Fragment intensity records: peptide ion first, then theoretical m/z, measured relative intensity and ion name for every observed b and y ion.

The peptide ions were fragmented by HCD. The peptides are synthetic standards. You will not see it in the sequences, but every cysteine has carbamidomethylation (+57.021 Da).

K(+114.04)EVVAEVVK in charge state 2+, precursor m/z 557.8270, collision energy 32
mz=968.541; y=6; ion=b8
mz=872.509; y=38; ion=y8
mz=869.473; y=24; ion=b7
mz=770.404; y=28; ion=b6
mz=743.466; y=100; ion=y7
mz=644.398; y=57; ion=y6
mz=641.362; y=9; ion=b5
mz=570.325; y=16; ion=b4
mz=545.329; y=48; ion=y5
mz=474.292; y=16; ion=y4
mz=471.256; y=40; ion=b3
mz=435.240; y=2; ion=b7++
mz=385.706; y=3; ion=b6++
mz=372.188; y=44; ion=b2
mz=345.250; y=31; ion=y3
mz=246.181; y=61; ion=y2
mz=147.113; y=78; ion=y1

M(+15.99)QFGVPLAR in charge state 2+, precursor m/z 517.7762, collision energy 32
mz=887.510; y=8; ion=y8
mz=759.451; y=100; ion=y7
mz=612.383; y=84; ion=y6
mz=579.260; y=3; ion=b5
mz=555.361; y=10; ion=y5
mz=480.191; y=5; ion=b4
mz=456.293; y=98; ion=y4
mz=423.170; y=21; ion=b3
mz=359.240; y=2; ion=y3
mz=276.101; y=39; ion=b2
mz=246.156; y=4; ion=y2
mz=228.650; y=7; ion=y4++
mz=175.119; y=12; ion=y1

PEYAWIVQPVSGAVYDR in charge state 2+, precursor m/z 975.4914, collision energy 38
mz=1560.817; y=2; ion=y14
mz=1489.780; y=8; ion=y13
mz=1303.700; y=26; ion=y12
mz=1190.616; y=45; ion=y11
mz=1091.548; y=26; ion=y10
mz=963.489; y=76; ion=y9
mz=866.437; y=5; ion=y8
mz=859.435; y=4; ion=b7
mz=767.368; y=11; ion=y7
mz=760.366; y=12; ion=b6
mz=680.336; y=7; ion=y6
mz=647.282; y=25; ion=b5
mz=623.315; y=3; ion=y5
mz=552.278; y=4; ion=y4
mz=461.203; y=48; ion=b4
mz=453.209; y=8; ion=y3
mz=390.166; y=77; ion=b3
mz=290.146; y=3; ion=y2
mz=227.103; y=100; ion=b2
mz=175.119; y=63; ion=y1

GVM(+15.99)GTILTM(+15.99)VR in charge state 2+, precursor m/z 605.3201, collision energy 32
mz=1053.543; y=13; ion=y9
mz=1035.521; y=2; ion=b10
mz=906.508; y=84; ion=y8
mz=849.486; y=22; ion=y7
mz=748.439; y=69; ion=y6
mz=635.354; y=100; ion=y5
mz=527.275; y=2; ion=y9++
mz=522.270; y=57; ion=y4
mz=462.202; y=5; ion=b5
mz=421.223; y=10; ion=y3
mz=361.154; y=6; ion=b4
mz=318.181; y=1; ion=y5++
mz=304.133; y=26; ion=b3
mz=274.187; y=9; ion=y2
mz=175.119; y=13; ion=y1
mz=157.097; y=45; ion=b2

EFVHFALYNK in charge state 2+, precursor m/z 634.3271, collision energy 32
mz=1138.604; y=1; ion=y9
mz=1121.542; y=6; ion=b9
mz=1007.499; y=15; ion=b8
mz=991.536; y=16; ion=y8
mz=892.468; y=54; ion=y7
mz=844.435; y=39; ion=b7
mz=755.409; y=72; ion=y6
mz=731.351; y=46; ion=b6
mz=660.314; y=29; ion=b5
mz=608.340; y=44; ion=y5
mz=569.806; y=12; ion=y9++
mz=561.274; y=1; ion=b9++
mz=537.303; y=22; ion=y4
mz=513.246; y=35; ion=b4
mz=496.272; y=32; ion=y8++
mz=446.737; y=100; ion=y7++
mz=424.219; y=39; ion=y3
mz=376.187; y=4; ion=b3
mz=366.179; y=2; ion=b6++
mz=277.118; y=73; ion=b2
mz=261.156; y=71; ion=y2
mz=147.113; y=47; ion=y1